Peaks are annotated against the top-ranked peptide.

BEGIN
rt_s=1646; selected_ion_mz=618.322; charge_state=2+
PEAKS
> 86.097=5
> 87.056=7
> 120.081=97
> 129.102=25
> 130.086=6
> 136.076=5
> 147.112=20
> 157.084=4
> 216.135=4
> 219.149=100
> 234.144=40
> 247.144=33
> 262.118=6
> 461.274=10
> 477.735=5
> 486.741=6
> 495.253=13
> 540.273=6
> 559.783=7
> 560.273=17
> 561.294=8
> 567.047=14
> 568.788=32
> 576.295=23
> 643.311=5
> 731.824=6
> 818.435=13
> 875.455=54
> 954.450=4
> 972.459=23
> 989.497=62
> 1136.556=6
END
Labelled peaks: L/I immonium at 86.097 | N immonium at 87.056 | F immonium at 120.081 | y1-H2O at 129.102 | y1-NH3 at 130.086 | y1 at 147.112 | y2-H2O at 216.135 | a2 at 219.149 | y2 at 234.144 | b2 at 247.144 | internal-FN at 262.118 | y4 at 461.274 | y8-NH3++ at 486.741 | y8++ at 495.253 | y9-H2O++ at 559.783 | y9-NH3++ at 560.273 | y9++ at 568.788 | y5 at 576.295 | y6 at 818.435 | y7 at 875.455 | y8 at 989.497 | y9 at 1136.556
Match: VFNGK[GG]DNISK (99%)
Modifications: a diglycine remnant of ubiquitin on K5
Elemental formula: C53H86N16O18
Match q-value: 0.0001
Protein match: Platelet glycoprotein 4 (Cd36, Q08857)
Precursor neutral mass: 1234.629 Da

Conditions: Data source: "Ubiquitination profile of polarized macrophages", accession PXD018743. Species: Mus musculus. Recorded for this sample: material: macrophages; treatment: interleukin-4; extract: K-ε-GG ubiquitin remnant peptide enrichment. Protease for the digest: trypsin. Which instrument and fragmentation? Q Exactive and HCD.